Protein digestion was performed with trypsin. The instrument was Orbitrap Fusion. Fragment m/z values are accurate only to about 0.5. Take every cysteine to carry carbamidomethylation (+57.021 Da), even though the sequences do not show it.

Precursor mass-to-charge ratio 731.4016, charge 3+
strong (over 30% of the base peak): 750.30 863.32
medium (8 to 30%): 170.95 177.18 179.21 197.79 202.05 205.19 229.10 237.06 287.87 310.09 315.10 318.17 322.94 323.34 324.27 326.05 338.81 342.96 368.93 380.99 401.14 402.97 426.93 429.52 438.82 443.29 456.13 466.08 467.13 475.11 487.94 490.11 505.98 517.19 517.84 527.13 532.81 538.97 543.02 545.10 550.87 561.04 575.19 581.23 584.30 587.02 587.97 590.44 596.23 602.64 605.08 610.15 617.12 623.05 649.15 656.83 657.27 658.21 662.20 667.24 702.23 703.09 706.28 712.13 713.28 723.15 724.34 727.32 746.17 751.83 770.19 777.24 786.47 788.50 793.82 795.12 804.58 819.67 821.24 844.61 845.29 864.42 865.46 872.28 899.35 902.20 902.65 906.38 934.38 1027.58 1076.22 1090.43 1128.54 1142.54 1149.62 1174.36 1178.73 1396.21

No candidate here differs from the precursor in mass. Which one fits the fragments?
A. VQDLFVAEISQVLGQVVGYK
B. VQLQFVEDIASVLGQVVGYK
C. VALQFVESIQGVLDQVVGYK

VQDLFVAEISQVLGQVVGYK, listed as A. The b and y ion matches total 11 for A, 8 for B and 6 for C.

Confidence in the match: 95%
Fragment assignments: y_2 (310.09) | y_4 (466.08) | y_7 (750.30) | y_8 (863.32) | y_10 (1090.43) | b_3 (342.96) | b_4 (456.13) | b_6 (702.23) | b_8 (902.20) | b_3-NH3 (326.05) | a_3 (315.10) | y_8 13C (864.42)